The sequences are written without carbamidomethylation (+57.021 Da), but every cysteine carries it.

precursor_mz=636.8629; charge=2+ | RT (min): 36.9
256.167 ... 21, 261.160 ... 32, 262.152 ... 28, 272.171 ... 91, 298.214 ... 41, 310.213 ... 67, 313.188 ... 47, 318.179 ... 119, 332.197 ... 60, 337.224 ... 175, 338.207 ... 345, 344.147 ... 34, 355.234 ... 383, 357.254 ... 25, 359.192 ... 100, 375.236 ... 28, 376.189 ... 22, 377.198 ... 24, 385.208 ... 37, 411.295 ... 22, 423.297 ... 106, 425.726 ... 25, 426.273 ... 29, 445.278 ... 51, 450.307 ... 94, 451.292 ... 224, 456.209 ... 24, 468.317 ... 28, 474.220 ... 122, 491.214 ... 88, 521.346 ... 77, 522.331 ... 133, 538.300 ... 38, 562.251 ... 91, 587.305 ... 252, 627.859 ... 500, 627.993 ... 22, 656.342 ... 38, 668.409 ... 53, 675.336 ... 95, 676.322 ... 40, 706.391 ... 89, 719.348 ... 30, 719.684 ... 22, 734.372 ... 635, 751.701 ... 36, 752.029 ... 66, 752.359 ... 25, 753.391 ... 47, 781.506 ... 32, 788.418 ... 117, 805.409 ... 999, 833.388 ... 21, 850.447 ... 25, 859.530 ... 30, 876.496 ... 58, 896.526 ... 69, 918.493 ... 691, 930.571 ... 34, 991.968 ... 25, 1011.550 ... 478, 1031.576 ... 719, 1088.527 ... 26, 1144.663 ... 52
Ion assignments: 359.192 -> y(3), 474.220 -> y(4), 587.305 -> y(5), 734.372 -> y(6), 805.409 -> y(7), 918.493 -> y(8), 1031.576 -> y(9), 1144.663 -> y(10), 355.234 -> b(3), 468.317 -> b(4), 456.209 -> y(4)-H2O, 337.224 -> b(3)-H2O, 338.207 -> b(3)-NH3, 450.307 -> b(4)-H2O, 451.292 -> b(4)-NH3, 521.346 -> b(5)-H2O, 522.331 -> b(5)-NH3, 668.409 -> b(6)-H2O, 896.526 -> b(8)-H2O, 1011.550 -> b(9)-H2O, 627.859 -> precursor-H2O^2, 261.160 -> FL internal, 298.214 -> LLA internal, 332.197 -> LAF internal, 344.147 -> LDD internal, 376.189 -> FLD internal, 411.295 -> LLLA internal, 445.278 -> LLAF internal, 491.214 -> FLDD internal
Rank 1: QLLLAFLDDPK (99%)
Mods: none | Elemental formula: C60H97N13O17 | Matched intensity: 80% | Backbone bonds with an ion: 8 of 10 | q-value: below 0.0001 | Source protein: OB-fold nucleic acid binding domain protein (MXAN_2808, Q1D8J8) | Location: 176-186 | Observed mass: 1271.711 Da
Likely interfering peptide: AALELFEQEGLAPYLSR (3+, m/z 636.34): 256.167 -> b(3), 262.152 -> y(2), 375.236 -> y(3), 385.208 -> b(4), 538.300 -> y(4), 706.391 -> y(6), 876.496 -> y(8), 1088.527 -> b(10)

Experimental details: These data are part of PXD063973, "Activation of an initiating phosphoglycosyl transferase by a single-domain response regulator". The biological material was derived from Myxococcus xanthus DK 1622. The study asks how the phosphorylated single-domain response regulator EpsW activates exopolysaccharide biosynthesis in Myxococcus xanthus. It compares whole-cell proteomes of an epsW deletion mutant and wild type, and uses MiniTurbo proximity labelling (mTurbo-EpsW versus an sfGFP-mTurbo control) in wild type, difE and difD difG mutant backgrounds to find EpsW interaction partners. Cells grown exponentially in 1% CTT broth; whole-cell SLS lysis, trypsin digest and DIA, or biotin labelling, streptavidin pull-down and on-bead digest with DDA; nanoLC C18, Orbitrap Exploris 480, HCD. Conditions of this sample: strain: DK1622 background; material: cells. Cleaved with trypsin. Instrument = Orbitrap Exploris 480; fragmentation = HCD.